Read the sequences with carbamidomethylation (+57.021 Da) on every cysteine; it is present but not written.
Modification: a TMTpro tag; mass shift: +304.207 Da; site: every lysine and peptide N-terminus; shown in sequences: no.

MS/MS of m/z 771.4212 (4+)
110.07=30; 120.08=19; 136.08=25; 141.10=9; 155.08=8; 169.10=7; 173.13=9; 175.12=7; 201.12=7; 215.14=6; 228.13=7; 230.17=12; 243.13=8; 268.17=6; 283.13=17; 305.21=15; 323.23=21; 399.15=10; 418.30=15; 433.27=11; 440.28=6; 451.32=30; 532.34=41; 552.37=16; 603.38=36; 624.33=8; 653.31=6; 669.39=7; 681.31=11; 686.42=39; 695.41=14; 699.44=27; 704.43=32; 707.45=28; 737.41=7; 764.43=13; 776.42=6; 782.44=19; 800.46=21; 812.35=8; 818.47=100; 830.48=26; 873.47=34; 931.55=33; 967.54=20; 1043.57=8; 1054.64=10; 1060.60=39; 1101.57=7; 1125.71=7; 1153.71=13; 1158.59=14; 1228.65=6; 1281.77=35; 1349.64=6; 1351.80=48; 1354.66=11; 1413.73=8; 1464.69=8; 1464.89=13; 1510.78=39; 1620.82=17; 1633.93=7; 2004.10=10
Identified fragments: 451.32 -> y1 +K, 552.37 -> y2 +T, 699.44 -> y3 +F, 830.48 -> y4 +M, 967.54 -> y5 +H, 1228.65 -> y7 +NF, 1413.73 -> y9 +GQ, 1510.78 -> y10 +P, 418.30 -> b1 +L, 532.34 -> b2 +N, 603.38 -> b3 +A, 704.43 -> b4 +T, 818.47 -> b5 +N, 931.55 -> b6 +I, 1060.60 -> b7 +E, 1620.82 -> y11-H2O, 686.42 -> b4-H2O, 800.46 -> b5-H2O, 1043.57 -> b7-NH3, 155.08 -> PG internal, 173.13 -> TV-CO internal, 201.12 -> TV internal, 215.14 -> IE-CO internal, 228.13 -> NI internal, 243.13 -> IE internal, 681.31 -> PGQNFH internal, 110.07 -> immonium H, 120.08 -> immonium F, 305.21 -> whole tag
Matches:
#1 LNATNIELATVQPGQNFHMFTK - firm, 99%
Mass error: -0.3 ppm
Intensity explained: 59%
Cleavages seen: 15 of 21
Protein: Proteasome subunit alpha type-5 (Psma5, P34064)
Protein positions: 210-231
Organism: Rattus norvegicus
Observed mass: 3081.656 Da
Residues whose order the peaks leave open: L8-Q12, G14-Q15, N16-F17

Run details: Species sampled: Rattus norvegicus. Conditions of this sample: material: hippocampus; time: young adult (8 weeks old at start); tmt mix: ethanol gavage and water gavage rats; fraction: 13. Peptides were generated by digestion with trypsin. Which instrument? Q Exactive HF.